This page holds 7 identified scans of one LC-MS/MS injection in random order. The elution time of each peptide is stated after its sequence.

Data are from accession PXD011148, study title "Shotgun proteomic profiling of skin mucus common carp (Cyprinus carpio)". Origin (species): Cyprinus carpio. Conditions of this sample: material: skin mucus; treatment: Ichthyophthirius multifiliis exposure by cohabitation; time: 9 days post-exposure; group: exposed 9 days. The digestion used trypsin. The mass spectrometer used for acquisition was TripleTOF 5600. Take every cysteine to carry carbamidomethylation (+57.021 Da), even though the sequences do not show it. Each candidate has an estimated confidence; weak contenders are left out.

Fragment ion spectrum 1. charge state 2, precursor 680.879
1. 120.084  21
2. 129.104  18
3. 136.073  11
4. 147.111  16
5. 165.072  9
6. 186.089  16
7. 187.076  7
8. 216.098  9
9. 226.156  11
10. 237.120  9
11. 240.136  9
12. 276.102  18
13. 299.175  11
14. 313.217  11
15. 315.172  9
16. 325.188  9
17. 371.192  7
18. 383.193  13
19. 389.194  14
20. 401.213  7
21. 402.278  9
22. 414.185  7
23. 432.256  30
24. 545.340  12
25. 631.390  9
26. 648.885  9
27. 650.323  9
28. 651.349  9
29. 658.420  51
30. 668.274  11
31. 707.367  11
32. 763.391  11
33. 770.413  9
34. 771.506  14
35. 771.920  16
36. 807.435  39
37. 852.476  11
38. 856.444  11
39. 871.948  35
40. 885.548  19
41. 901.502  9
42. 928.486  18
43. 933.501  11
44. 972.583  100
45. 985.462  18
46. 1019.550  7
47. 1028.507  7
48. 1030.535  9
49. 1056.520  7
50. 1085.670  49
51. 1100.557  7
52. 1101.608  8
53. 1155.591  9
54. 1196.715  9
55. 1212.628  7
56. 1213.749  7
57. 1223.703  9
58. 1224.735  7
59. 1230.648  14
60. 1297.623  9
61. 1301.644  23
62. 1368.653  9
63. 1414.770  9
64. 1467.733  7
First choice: M[+15.9949]QISNILISGLR
Probability: 90%
What each peak is: {"276.102": "b(2)", "325.188": "b(3)-CH4SO", "432.256": "y(4)", "545.340": "y(5)", "648.885": "parent-CH4SO++", "658.420": "y(6)", "771.506": "y(7)", "885.548": "y(8)", "972.583": "y(9)", "1056.520": "b(10)-NH3", "1085.670": "y(10)", "1196.715": "y(11)-NH3", "1213.749": "y(11)"}
Retention time: 61.9 min

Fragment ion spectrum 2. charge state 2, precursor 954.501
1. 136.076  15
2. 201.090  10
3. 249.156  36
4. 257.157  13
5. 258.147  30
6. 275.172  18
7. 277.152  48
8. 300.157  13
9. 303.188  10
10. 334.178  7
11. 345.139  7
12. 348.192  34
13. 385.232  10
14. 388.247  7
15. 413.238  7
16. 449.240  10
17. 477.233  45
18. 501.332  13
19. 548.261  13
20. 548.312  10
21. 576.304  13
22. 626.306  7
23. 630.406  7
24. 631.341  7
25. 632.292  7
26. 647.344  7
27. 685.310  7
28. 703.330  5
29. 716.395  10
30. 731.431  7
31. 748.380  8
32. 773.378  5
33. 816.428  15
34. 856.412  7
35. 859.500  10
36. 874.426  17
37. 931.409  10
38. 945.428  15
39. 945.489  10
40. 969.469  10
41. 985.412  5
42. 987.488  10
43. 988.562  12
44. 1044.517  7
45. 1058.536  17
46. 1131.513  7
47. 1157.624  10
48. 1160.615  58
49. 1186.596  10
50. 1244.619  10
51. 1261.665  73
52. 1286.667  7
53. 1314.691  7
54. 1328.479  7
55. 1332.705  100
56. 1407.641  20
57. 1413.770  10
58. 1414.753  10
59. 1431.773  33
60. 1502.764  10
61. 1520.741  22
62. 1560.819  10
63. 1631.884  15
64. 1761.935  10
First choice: YLAEVATGDEKTEIIQK
Probability: 99%
What each peak is: {"136.076": "Imm-Y", "249.156": "a(2)", "258.147": "y(2)-NH3", "275.172": "y(2)", "277.152": "b(2)", "300.157": "AEV internal", "345.139": "ATGD internal", "348.192": "b(3)", "413.238": "LAEV internal", "449.240": "a(4)", "477.233": "b(4)", "501.332": "y(4)", "548.312": "a(5)", "576.304": "b(5)", "631.341": "y(11)++", "647.344": "b(6)", "716.395": "y(13)++", "731.431": "y(6)", "748.380": "b(7)", "816.428": "y(15)++", "945.489": "parent-H2O++", "988.562": "y(8)", "1160.615": "y(10)", "1244.619": "y(11)-NH3", "1261.665": "y(11)", "1314.691": "y(12)-H2O", "1332.705": "y(12)", "1407.641": "b(13)", "1413.770": "y(13)-H2O", "1414.753": "y(13)-NH3", "1431.773": "y(13)", "1502.764": "b(14)-H2O", "1520.741": "b(14)", "1560.819": "y(14)"}
Retention time: 36.8 min

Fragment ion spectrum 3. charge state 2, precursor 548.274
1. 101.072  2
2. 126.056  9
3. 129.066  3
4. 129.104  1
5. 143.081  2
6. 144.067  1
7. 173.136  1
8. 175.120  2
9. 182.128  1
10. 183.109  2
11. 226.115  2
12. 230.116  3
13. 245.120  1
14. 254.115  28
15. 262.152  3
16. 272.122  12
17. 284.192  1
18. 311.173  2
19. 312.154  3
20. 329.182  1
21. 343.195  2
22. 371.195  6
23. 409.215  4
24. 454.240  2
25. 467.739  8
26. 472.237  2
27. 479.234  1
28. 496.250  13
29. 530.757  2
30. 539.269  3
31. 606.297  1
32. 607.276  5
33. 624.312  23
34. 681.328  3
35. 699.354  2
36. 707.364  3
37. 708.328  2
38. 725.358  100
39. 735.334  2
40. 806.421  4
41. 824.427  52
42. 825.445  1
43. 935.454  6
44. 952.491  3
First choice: [+42.0106]-TQVTQSFSR
Probability: 99%
What each peak is: {"101.072": "Imm-Q", "144.067": "b(1)", "175.120": "y(1)", "230.116": "TQ internal", "245.120": "y(2)-NH3", "254.115": "b(2)-H2O", "262.152": "y(2)", "272.122": "b(2)", "311.173": "QVT-H2O internal", "329.182": "QVT internal", "343.195": "a(3)", "371.195": "b(3)", "409.215": "y(3)", "467.739": "y(8)-H2O++", "472.237": "b(4)", "496.250": "y(4)", "539.269": "parent-H2O++", "606.297": "y(5)-H2O", "607.276": "y(5)-NH3", "624.312": "y(5)", "708.328": "y(6)-NH3", "725.358": "y(6)", "806.421": "y(7)-H2O", "824.427": "y(7)", "935.454": "y(8)-NH3", "952.491": "y(8)"}
Retention time: 33.2 min

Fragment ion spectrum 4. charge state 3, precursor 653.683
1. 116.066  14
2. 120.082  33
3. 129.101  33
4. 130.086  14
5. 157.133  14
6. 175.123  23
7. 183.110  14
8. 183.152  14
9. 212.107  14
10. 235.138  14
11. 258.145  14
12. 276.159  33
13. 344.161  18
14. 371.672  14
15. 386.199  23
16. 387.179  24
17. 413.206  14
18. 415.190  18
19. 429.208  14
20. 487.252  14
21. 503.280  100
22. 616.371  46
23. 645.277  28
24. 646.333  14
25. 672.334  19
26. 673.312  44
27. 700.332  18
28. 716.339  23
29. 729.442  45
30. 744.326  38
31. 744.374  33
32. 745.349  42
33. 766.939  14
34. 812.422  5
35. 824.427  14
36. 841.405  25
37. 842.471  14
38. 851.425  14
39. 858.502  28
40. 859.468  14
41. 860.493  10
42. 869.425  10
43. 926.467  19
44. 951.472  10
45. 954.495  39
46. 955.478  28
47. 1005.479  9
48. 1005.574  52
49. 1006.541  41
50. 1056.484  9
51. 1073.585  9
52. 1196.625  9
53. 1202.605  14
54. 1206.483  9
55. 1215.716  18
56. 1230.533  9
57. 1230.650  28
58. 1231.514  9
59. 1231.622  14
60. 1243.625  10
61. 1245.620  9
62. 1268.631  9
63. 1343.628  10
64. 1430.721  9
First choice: VCRQEAPLFELLVQEK
Probability: 99%
What each peak is: {"120.082": "Imm-F", "130.086": "y(1)-NH3", "258.145": "y(2)-H2O", "276.159": "y(2)", "386.199": "y(3)-H2O", "503.280": "y(4)", "616.371": "y(5)", "672.334": "b(11)++", "673.312": "b(5)", "729.442": "y(6)", "841.405": "b(7)", "842.471": "b(14)++", "858.502": "y(7)", "954.495": "b(8)", "1005.574": "y(8)", "1215.716": "y(10)"}
Retention time: 70.6 min

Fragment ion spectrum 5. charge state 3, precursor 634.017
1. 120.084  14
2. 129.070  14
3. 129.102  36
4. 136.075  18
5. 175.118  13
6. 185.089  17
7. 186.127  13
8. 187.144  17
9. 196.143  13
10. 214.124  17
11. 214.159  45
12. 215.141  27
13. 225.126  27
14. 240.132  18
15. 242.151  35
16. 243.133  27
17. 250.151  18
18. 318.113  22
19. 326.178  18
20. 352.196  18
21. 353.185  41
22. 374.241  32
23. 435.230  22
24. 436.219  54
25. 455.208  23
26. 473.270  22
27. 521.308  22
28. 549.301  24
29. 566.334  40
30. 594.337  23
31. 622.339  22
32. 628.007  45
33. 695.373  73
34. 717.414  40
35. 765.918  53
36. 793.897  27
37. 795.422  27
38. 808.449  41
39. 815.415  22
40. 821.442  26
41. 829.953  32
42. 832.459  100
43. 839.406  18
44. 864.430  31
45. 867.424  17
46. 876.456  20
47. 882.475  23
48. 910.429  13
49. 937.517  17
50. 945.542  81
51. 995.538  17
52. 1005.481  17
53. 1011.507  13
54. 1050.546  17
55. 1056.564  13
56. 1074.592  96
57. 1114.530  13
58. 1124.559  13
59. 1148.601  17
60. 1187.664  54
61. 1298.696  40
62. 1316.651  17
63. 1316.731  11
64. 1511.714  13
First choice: QIQTLEIELDSQKNLK
Probability: 99%
What each peak is: {"129.102": "y(1)-H2O", "187.144": "TL-CO internal", "215.141": "TL internal", "225.126": "b(2)-NH3", "242.151": "b(2)", "243.133": "LE internal", "352.196": "b(3)-H2O", "353.185": "b(3)-NH3", "374.241": "y(3)", "473.270": "y(8)++", "566.334": "b(5)-H2O", "594.337": "y(10)++", "628.007": "parent-H2O+++", "695.373": "b(6)-H2O", "717.414": "y(6)", "765.918": "y(13)++", "808.449": "b(7)-H2O", "815.415": "y(7)-NH3", "821.442": "y(14)-NH3++", "829.953": "y(14)++", "832.459": "y(7)", "937.517": "b(8)-H2O", "945.542": "y(8)", "1056.564": "y(9)-H2O", "1074.592": "y(9)", "1187.664": "y(10)", "1298.696": "y(11)-H2O", "1316.731": "y(11)"}
Retention time: 46.6 min

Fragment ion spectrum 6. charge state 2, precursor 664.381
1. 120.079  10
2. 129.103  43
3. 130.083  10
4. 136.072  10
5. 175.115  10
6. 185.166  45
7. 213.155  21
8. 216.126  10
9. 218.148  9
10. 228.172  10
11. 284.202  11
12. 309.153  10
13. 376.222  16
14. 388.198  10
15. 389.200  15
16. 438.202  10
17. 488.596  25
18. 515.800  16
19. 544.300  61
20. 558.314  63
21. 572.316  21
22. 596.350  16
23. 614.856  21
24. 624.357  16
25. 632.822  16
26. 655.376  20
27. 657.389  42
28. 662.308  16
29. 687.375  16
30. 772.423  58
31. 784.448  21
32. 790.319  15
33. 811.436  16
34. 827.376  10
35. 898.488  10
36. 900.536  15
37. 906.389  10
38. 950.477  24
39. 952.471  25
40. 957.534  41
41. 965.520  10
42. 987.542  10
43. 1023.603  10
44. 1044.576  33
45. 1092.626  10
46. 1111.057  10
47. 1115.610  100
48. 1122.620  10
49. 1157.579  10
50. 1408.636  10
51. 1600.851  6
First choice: VIASGKDLPAASAK
Probability: 99%
What each peak is: {"129.103": "y(1)-H2O", "185.166": "a(2)", "218.148": "y(2)", "284.202": "b(3)", "376.222": "y(4)", "544.300": "y(6)", "558.314": "y(12)++", "614.856": "y(13)++", "655.376": "parent-H2O++", "657.389": "y(7)", "772.423": "y(8)", "784.448": "b(8)", "957.534": "y(10)", "1023.603": "b(11)", "1044.576": "y(11)", "1092.626": "b(12)-H2O", "1115.610": "y(12)"}
Retention time: 14.7 min

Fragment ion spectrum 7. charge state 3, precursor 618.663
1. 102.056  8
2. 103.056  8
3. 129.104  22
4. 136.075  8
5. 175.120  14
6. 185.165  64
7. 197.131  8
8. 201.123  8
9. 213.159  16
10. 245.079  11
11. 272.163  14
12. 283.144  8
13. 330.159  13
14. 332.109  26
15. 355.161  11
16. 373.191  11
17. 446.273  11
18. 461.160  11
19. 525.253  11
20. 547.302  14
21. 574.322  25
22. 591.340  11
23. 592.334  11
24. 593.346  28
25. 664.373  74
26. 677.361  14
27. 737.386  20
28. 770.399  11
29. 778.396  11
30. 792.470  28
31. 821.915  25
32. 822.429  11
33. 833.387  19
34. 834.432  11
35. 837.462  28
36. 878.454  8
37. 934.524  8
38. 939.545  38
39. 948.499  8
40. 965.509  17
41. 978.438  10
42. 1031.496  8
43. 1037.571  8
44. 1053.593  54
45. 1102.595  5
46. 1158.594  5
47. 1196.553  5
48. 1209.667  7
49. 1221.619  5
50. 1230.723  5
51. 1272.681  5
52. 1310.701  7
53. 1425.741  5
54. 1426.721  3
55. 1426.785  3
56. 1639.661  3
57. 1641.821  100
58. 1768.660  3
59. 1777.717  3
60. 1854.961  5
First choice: VISEDEKNFKAFASLR
Probability: 99%
What each peak is: {"102.056": "Imm-E", "175.120": "y(1)", "185.165": "a(2)", "201.123": "IS internal", "213.159": "b(2)", "245.079": "ED internal", "332.109": "SED internal", "446.273": "y(4)", "591.340": "y(10)++", "593.346": "y(5)", "664.373": "y(6)", "792.470": "y(7)", "939.545": "y(8)", "1053.593": "y(9)", "1310.701": "y(11)", "1425.741": "y(12)", "1641.821": "y(14)"}
Retention time: 42.3 min